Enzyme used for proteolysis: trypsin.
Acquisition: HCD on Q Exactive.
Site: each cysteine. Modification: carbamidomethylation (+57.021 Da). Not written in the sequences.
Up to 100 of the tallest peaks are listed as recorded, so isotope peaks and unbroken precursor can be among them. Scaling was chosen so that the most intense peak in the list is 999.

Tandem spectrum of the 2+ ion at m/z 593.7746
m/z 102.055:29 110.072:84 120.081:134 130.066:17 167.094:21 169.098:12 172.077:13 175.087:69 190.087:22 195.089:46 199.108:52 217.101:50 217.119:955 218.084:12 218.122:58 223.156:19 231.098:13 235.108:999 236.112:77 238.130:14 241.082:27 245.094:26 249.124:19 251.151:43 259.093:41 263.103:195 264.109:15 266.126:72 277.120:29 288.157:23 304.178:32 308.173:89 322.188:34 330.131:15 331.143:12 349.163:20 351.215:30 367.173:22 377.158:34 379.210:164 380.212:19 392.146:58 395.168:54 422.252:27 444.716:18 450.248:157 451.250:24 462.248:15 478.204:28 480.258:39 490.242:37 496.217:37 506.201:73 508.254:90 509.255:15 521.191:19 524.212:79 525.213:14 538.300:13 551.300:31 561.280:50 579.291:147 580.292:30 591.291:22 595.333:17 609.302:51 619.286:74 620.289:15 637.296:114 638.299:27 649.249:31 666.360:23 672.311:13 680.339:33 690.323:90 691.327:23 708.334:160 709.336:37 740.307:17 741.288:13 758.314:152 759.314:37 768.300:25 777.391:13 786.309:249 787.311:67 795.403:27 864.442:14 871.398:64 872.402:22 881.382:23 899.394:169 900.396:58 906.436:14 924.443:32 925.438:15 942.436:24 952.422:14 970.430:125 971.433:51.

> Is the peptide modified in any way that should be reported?
No reportable modification.

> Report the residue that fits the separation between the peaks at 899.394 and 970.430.
The step is 71.036; alanine (A) has residue mass 71.037 and matches it.

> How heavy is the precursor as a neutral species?
By the relation M = (m/z − 1.00728) × 2, M is 1185.535 Da.

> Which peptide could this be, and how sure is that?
{"DFEEAGHLAPT": "very high"}

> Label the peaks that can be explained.
102.055 y1-H2O, 110.072 imm. H, 120.081 imm. F, 167.094 internal GH-CO, 169.098 internal AP, 195.089 internal GH, 199.108 y2-H2O, 217.119 y2, 218.122 y2 M+1, 223.156 internal HL-CO, 231.098 internal EE-CO, 235.108 a2, 236.112 a2 M+1, 241.082 internal EE-H2O, 245.094 b2-H2O, 249.124 internal FE-CO, 251.151 internal HL, 259.093 internal EE, 263.103 b2, 264.109 b2 M+1, 266.126 internal AGH, 277.120 internal FE, 288.157 y3, 308.173 internal GHL, 322.188 internal HLA, 330.131 internal EEA, 379.210 internal AGHL, 380.212 internal AGHL M+1, 392.146 b3, 395.168 internal EAGH, 521.191 b4, 538.300 y5, 649.249 b6, 666.360 y7, 758.314 a7, 759.314 a7 M+1, 768.300 b7-H2O, 777.391 y8-H2O, 786.309 b7, 787.311 b7 M+1, 795.403 y8, 871.398 a8, 872.402 a8 M+1, 881.382 b8-H2O, 899.394 b8, 900.396 b8 M+1, 906.436 y9-H2O, 924.443 y9, 942.436 a9, 952.422 b9-H2O, 970.430 b9, 971.433 b9 M+1

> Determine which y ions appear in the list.
y2, y3, y5, y7, y8 and y9.

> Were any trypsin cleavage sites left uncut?
No.

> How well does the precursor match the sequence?
We calculate m/z 593.7724, so the error is +3.7 ppm.